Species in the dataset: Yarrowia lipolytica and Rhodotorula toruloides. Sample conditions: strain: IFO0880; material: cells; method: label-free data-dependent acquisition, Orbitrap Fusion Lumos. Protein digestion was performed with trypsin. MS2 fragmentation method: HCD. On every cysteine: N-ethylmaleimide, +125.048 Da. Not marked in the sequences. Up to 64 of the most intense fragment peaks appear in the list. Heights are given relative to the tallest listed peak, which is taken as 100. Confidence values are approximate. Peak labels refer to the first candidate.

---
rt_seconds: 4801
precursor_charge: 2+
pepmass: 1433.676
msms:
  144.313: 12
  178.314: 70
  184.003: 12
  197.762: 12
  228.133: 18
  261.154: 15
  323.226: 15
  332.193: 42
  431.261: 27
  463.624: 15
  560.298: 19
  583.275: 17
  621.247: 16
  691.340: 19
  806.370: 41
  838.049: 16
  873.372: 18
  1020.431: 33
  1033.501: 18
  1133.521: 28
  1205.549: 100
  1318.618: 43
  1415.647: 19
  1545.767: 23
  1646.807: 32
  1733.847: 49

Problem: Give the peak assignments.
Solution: 261.154 is y2, 332.193 is y3, 431.261 is y4, 560.298 is y5, 691.340 is y6, 806.370 is y7, 1033.501 is y9, 1205.549 is y11, 1318.618 is y12, 1545.767 is y14, 1646.807 is y15, 1733.847 is y16, 228.133 is b2, 1020.431 is b9, 1133.521 is b10, 1415.647 is y13-NH3, 873.372 is b8-H2O

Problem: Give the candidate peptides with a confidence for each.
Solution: VQSETSMQELSTLNLGDNIDMEVANK, probability 0.99

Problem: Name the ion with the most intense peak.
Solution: Peak m/z 1205.549 -> y11: the last 11 residues (GDNIDMEVANK), charge 1+.